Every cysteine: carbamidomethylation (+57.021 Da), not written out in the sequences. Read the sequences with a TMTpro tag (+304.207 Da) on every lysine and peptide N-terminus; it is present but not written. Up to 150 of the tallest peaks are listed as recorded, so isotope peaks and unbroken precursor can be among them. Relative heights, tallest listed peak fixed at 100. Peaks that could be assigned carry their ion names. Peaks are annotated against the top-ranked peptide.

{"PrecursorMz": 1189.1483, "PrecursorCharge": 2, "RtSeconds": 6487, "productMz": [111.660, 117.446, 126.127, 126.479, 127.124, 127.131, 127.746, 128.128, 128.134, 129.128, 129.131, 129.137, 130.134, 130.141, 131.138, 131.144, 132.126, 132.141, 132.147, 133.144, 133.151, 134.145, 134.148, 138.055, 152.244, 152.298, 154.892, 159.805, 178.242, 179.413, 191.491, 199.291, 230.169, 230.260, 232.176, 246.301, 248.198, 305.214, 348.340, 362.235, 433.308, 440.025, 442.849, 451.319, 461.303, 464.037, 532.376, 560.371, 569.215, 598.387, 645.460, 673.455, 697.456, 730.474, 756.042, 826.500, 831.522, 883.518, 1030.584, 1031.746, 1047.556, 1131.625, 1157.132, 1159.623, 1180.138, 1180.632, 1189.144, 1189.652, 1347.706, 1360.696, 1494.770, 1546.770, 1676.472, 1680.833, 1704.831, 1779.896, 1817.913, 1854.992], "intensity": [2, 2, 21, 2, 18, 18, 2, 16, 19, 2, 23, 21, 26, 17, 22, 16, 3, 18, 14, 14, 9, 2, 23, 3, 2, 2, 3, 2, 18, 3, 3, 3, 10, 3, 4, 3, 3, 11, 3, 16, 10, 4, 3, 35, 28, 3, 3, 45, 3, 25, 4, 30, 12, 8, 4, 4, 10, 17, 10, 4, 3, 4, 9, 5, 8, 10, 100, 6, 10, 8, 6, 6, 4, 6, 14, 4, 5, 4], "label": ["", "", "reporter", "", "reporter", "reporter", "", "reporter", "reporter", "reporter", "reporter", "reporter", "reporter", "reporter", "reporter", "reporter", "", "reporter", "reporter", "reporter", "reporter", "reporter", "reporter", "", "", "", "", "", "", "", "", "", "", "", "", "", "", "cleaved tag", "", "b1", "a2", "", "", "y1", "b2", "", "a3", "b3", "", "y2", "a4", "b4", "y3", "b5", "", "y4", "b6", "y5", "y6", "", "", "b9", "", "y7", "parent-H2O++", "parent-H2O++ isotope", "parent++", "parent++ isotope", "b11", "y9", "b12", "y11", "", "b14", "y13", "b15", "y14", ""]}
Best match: GVVIGTGENSEFGEVFK [99%]
Modifications: only the fixed ones; Theoretical neutral mass: 2376.2822 Da; Precursor mass error: -0.1 ppm; Matched intensity: 87%; Bonds covered: 15 of 16; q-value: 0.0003; Protein match: Calcium-transporting ATPase type 2C member 1 (ATP2C1, P98194); Location: 230-246; Neutral mass: 2376.282 Da; Order not fixed by the main ion series: G7-E8

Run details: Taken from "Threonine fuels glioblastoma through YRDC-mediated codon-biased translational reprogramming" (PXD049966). Taxonomy: Homo sapiens. Sample details: strain: GSC456; material: glioblastoma stem cells; health: glioblastoma; fraction: 04. Proteins were cut into peptides with trypsin. Peptides were fragmented with HCD and the spectra were recorded on Orbitrap Fusion Lumos.